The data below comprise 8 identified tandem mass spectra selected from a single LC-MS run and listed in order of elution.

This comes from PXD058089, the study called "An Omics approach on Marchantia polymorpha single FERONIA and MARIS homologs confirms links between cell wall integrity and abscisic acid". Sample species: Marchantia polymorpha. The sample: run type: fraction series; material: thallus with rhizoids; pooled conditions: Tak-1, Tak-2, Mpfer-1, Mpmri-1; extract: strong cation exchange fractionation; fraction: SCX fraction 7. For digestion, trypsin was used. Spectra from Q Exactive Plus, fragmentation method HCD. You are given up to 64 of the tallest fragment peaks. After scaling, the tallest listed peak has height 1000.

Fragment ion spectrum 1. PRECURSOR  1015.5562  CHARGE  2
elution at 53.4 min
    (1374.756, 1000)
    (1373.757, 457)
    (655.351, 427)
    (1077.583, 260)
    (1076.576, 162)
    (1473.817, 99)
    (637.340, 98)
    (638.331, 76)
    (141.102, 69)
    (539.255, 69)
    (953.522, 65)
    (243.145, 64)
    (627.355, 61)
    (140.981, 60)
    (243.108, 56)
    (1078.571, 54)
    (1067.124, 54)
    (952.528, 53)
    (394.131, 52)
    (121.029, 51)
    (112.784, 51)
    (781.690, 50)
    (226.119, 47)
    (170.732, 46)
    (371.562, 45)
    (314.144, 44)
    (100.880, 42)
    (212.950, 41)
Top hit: GNAANKVPTVPTGPPPGQVAR via the M+2 peak
Confidence in the match: very likely
PTMs: none
Calculated mass: 2027.0912 Da
Share of listed intensity explained: 77%
Order not fixed by the main ion series: G1-A3, N5-V7, P8-V10, P11-P15, P16-R21
Fragment annotation: b3+ 243.108 | int NK 243.145 | b4+ 314.144 | b6-NH3+ 539.255 | y6+ 627.355 | b7-H2O+ 637.340 | b7-NH3+ 638.331 | b7+ 655.351 | b10+ 952.528 | y11+ 1076.576 | y11+ isotope 1077.583 | y14+ 1373.757 | y14+ isotope 1374.756

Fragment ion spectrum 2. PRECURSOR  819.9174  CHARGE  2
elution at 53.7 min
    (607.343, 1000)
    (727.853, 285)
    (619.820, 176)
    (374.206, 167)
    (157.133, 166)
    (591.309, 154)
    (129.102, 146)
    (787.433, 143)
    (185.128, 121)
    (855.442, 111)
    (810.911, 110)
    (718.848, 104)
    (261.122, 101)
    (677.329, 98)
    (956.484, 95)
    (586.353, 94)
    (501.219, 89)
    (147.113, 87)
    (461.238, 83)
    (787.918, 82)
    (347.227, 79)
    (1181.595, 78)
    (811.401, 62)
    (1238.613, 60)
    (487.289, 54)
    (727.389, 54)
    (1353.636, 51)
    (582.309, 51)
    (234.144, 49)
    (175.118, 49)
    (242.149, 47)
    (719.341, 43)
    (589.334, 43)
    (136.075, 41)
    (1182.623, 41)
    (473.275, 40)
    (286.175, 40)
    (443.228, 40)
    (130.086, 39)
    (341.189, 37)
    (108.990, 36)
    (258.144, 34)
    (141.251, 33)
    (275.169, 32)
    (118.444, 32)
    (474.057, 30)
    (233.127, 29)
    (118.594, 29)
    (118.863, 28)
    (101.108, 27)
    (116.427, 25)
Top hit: AITN[+0.9840]GPQTGALLC[+57.0215]GHK
Confidence in the match: very likely
PTMs: deamidation on N4 and carbamidomethylation on C13
Calculated mass: 1637.8195 Da
Precursor error: +0.4 ppm
Share of listed intensity explained: 49%
Source protein: FAD-binding FR-type domain-containing protein (AXG93_3271s1280, A0A176VQE3)
Taxon: Marchantia polymorpha
Order not fixed by the main ion series: A1-I2, P6-Q7, G9-A10, G14-H15
Fragment annotation: imm K 101.108 | y1-H2O+ 129.102 | y1-NH3+ 130.086 | y1+ 147.113 | a2+ 157.133 | b2+ 185.128 | int GAL 242.149 | b3+ 286.175 | y3+ 341.189 | y4+ 501.219 | y11-H2O++ 582.309 | y11++ 591.309 | y12++ 619.820 | y13++ 677.329 | y14-H2O++ 718.848 | y14-NH3++ 719.341 | y6+ 727.389 | y14++ 727.853 | p-H2O++ 810.911 | p-NH3++ 811.401 | y8+ 855.442 | y9+ 956.484 | y11+ 1181.595 | y12+ 1238.613 | y13+ 1353.636

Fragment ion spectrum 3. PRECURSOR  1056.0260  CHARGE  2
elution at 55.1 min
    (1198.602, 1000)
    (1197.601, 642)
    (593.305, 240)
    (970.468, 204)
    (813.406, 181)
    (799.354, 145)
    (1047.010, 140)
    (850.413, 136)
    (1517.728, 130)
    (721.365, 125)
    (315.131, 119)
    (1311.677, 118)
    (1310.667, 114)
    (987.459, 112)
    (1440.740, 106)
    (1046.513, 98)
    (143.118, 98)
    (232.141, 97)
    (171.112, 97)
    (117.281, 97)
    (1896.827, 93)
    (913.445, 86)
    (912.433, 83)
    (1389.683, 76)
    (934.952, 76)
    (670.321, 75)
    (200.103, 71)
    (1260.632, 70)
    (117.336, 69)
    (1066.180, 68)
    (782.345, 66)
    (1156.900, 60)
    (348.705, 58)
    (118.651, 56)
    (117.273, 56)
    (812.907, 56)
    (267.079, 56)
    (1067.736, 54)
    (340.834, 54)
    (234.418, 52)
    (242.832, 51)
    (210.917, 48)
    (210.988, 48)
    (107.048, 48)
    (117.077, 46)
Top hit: AVAQDGQEIPLHEQPTYGR via the M+2 peak
Confidence in the match: near certain
PTMs: none
Calculated mass: 2108.0287 Da
Share of listed intensity explained: 69%
Source protein: Mg-protoporphyrin IX chelatase (AXG93_93s1460, A0A176WSA2)
Taxon: Marchantia polymorpha
Order not fixed by the main ion series: A1-V2, A3-D5, G6-Q7, P10-L11, P15-Y17, G18-R19
Fragment annotation: a2+ 143.118 | b2+ 171.112 | y2+ 232.141 | int AQD 315.131 | y5+ 593.305 | b7+ 670.321 | y6+ 721.365 | b8-NH3+ 782.345 | b8+ 799.354 | y14++ 812.907 | y14++ isotope 813.406 | y7+ 850.413 | b9+ 912.433 | b9+ isotope 913.445 | y8+ 987.459 | p-NH3++ 1046.513 | p-NH3++ isotope 1047.010 | y10+ 1197.601 | y10+ isotope 1198.602 | y11+ 1310.667 | y11+ isotope 1311.677

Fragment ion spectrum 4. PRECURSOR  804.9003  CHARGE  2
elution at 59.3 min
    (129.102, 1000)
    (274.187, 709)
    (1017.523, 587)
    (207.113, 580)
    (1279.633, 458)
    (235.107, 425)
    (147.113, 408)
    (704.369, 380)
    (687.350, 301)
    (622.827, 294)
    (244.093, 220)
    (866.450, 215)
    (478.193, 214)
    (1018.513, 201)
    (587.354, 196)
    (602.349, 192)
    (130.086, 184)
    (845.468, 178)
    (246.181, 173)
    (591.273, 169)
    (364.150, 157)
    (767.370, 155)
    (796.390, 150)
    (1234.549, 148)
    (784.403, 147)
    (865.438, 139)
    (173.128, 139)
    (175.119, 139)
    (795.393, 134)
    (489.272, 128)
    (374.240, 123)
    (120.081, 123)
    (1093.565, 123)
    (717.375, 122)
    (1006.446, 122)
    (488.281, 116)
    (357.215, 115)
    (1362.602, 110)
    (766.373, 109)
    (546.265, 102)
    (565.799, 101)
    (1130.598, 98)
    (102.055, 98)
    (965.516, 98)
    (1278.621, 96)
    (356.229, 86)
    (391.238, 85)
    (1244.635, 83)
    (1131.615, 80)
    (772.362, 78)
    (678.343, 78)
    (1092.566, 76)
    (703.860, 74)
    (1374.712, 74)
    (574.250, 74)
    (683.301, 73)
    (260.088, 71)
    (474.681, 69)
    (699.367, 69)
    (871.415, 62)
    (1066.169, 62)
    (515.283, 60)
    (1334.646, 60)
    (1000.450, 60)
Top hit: SFENLGDKDLDQVK via the M+1 peak
Confidence in the match: near certain
PTMs: none
Calculated mass: 1606.7839 Da
Share of listed intensity explained: 60%
Order not fixed by the main ion series: S1-F2, G6-D7
Fragment annotation: imm E 102.055 | imm F 120.081 | y1-H2O+ 129.102 | y1-NH3+ 130.086 | y1+ 147.113 | a2+ 207.113 | b2+ 235.107 | int EN 244.093 | y2+ 246.181 | y3-H2O+ 356.229 | y3-NH3+ 357.215 | b3+ 364.150 | y3+ 374.240 | b4+ 478.193 | y4+ 489.272 | y10++ 565.799 | b5-NH3+ 574.250 | b5+ 591.273 | y5+ 602.349 | y11++ 622.827 | y12-H2O++ 678.343 | y12++ 687.350 | y6-H2O+ 699.367 | y6+ 717.375 | p-H2O++ 795.393 | y7+ 845.468 | b9+ 1006.446 | y9+ 1017.523 | y10+ 1130.598 | b11+ 1234.549 | y11+ 1244.635 | b12+ 1362.602

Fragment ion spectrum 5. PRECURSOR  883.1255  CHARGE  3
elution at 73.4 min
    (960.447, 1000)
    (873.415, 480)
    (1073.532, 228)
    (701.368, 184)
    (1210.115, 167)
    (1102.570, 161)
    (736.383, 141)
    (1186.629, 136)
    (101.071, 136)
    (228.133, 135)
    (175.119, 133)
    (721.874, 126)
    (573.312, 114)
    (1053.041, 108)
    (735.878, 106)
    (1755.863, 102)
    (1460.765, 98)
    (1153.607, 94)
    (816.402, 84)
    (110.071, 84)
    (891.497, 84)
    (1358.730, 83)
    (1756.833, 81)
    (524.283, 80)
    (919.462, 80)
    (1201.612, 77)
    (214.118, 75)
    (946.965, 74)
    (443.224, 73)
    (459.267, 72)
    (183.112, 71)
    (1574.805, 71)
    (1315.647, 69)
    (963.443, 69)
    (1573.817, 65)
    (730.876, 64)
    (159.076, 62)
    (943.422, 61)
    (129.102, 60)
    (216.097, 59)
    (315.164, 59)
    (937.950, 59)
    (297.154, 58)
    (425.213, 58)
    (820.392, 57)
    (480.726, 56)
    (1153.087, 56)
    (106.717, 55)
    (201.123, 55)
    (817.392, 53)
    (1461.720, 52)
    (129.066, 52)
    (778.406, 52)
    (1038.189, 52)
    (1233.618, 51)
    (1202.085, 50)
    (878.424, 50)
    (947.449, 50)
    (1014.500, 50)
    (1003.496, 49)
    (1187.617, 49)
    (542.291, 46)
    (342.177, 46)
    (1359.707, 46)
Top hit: GAVNTVVLHPNQTELISGDQNGNIR via the M+1 peak
Confidence in the match: near certain
PTMs: none
Calculated mass: 2645.3521 Da
Share of listed intensity explained: 77%
Source protein: Uncharacterized protein (AXG93_4225s1380, A0A176WSM7)
Taxon: Marchantia polymorpha
Order not fixed by the main ion series: G1-A2, P10-T13, G22-I24
Fragment annotation: a2+ 101.071 | imm H 110.071 | b2+ 129.066 | y1+ 175.119 | int TV-H2O 183.112 | int TV 201.123 | int VN 214.118 | int NT 216.097 | b3+ 228.133 | int VNT-H2O 297.154 | int VNT 315.164 | b4+ 342.177 | b5-H2O+ 425.213 | b5+ 443.224 | y4+ 459.267 | y9++ 480.726 | b6-H2O+ 524.283 | b6+ 542.291 | y5+ 573.312 | y6+ 701.368 | b14-H2O++ 721.874 | b14++ 730.876 | b15-H2O++ 778.406 | y7+ 816.402 | y8+ 873.415 | y16++ 878.424 | b9+ 891.497 | y17-H2O++ 937.950 | y9-NH3+ 943.422 | y17++ 946.965 | y9+ 960.447 | y18++ 1003.496 | y19++ 1053.041 | y10+ 1073.532 | y20++ 1102.570 | y21++ 1153.087 | y11+ 1186.629 | y22-NH3++ 1201.612 | y22++ 1210.115 | y12+ 1315.647 | b15+ 1573.817 | y16+ 1755.863

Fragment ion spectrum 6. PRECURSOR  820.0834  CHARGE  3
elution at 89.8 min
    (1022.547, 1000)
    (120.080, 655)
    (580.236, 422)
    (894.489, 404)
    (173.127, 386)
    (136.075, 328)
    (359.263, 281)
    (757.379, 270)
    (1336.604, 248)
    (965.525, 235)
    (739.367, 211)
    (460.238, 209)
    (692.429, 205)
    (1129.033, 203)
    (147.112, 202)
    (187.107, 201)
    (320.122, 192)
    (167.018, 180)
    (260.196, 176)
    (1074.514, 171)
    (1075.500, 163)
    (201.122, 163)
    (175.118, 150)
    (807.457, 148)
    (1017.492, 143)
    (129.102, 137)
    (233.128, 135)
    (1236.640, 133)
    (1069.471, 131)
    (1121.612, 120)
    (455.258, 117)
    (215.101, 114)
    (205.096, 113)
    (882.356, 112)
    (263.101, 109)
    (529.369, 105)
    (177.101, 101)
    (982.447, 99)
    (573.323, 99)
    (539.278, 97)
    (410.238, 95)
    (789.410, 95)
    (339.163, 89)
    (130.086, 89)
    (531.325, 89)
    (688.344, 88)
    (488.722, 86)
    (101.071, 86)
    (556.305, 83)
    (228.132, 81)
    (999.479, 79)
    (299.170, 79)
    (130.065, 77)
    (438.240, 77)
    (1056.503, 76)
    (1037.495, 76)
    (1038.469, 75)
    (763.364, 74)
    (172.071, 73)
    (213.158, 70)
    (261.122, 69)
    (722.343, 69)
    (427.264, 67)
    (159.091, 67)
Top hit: QGLGVTGGSPYGFDVGASDYGIVLK via the M+1 peak
Confidence in the match: near certain
PTMs: none
Calculated mass: 2456.2224 Da
Share of listed intensity explained: 77%
Source protein: peptidylprolyl isomerase (AXG93_2685s1040, A0A176WJQ1)
Taxon: Marchantia polymorpha
Order not fixed by the main ion series: Q1-L3, G4-V5, G7-S9, P10-Y11, G21-I22
Fragment annotation: a1+ 101.071 | imm F 120.080 | y1-H2O+ 129.102 | y1-NH3+ 130.086 | imm Y 136.075 | y1+ 147.112 | int VT-CO 173.127 | int GF-CO 177.101 | int DV-CO 187.107 | int VT 201.122 | int GF 205.096 | int IV 213.158 | int DV 215.101 | int GLG 228.132 | int PY-CO 233.128 | y2+ 260.196 | int PY 261.122 | int FD 263.101 | b3+ 299.170 | int GFD 320.122 | b4-NH3+ 339.163 | y3+ 359.263 | a5+ 427.264 | b5+ 455.258 | y5+ 529.369 | b6-NH3+ 539.278 | b6+ 556.305 | int PYGFD 580.236 | y6+ 692.429 | b9-H2O+ 739.367 | b9+ 757.379 | y7+ 807.457 | y8+ 894.489 | y9+ 965.525 | b11-H2O+ 999.479 | b11+ 1017.492 | y10+ 1022.547 | b12-H2O+ 1056.503 | b12+ 1074.514 | y11+ 1121.612 | y12+ 1236.640 | b14+ 1336.604

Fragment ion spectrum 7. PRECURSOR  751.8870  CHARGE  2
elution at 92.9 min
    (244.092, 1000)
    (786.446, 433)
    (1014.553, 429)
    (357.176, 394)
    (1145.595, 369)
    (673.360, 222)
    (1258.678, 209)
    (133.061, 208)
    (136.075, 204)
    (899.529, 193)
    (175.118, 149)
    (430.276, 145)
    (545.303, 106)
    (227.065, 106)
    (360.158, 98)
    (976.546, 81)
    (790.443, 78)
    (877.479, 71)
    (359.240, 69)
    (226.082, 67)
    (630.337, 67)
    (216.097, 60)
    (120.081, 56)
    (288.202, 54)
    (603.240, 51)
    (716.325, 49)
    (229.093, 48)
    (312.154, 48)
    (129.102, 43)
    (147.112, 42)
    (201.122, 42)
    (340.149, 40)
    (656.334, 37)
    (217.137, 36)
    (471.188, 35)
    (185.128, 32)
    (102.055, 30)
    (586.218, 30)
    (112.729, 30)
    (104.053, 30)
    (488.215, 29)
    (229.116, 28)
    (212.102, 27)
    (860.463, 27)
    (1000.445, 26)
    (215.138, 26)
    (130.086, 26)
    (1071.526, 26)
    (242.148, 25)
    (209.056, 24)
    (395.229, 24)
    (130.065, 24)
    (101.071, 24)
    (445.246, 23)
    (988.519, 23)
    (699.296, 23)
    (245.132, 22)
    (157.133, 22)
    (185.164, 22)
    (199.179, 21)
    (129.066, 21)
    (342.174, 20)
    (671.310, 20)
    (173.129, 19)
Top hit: DQLMDILQDAAIR via the M+1 peak
Confidence in the match: near certain
PTMs: none
Calculated mass: 1500.7606 Da
Share of listed intensity explained: 77%
Order not fixed by the main ion series: D1-Q2
Fragment annotation: imm Q 101.071 | imm M 104.053 | int AI-CO 157.133 | y1+ 175.118 | int AI 185.128 | int DI-CO 201.122 | a2+ 216.097 | int LM-CO 217.137 | b2-H2O+ 226.082 | b2-NH3+ 227.065 | int DI 229.116 | int QL 242.148 | b2+ 244.092 | int LM 245.132 | y2+ 288.202 | b3-NH3+ 340.149 | b3+ 357.176 | y3+ 359.240 | int LMD 360.158 | y4+ 430.276 | b4-NH3+ 471.188 | b4+ 488.215 | y5+ 545.303 | b5-NH3+ 586.218 | b5+ 603.240 | y6-NH3+ 656.334 | y6+ 673.360 | b6-NH3+ 699.296 | b6+ 716.325 | y7+ 786.446 | y8+ 899.529 | y9+ 1014.553 | y10+ 1145.595 | y11+ 1258.678

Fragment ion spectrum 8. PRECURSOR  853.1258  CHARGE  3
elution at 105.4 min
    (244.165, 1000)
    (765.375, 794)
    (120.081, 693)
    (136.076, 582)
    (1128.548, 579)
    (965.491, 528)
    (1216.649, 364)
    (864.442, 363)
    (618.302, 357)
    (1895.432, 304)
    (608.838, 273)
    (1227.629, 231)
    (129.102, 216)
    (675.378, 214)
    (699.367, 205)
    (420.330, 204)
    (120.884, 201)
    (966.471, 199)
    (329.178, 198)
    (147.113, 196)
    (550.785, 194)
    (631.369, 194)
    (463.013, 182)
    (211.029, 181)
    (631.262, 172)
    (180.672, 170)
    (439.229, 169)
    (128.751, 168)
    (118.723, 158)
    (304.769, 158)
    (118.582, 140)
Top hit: GTGLGAEIIGTFVLVYTVFSATDPK via the M+1 peak
Confidence in the match: very likely
PTMs: none
Calculated mass: 2555.3523 Da
Share of listed intensity explained: 68%
Order not fixed by the main ion series: G1-L4, G5-I8, I9-V13, S20-D23
Fragment annotation: imm F 120.081 | y1-H2O+ 129.102 | imm Y 136.076 | y1+ 147.113 | y2+ 244.165 | b4+ 329.178 | b6-H2O+ 439.229 | y6+ 618.302 | b8+ 699.367 | y7+ 765.375 | y8+ 864.442 | y9+ 965.491 | y10+ 1128.548 | b13+ 1216.649 | y11+ 1227.629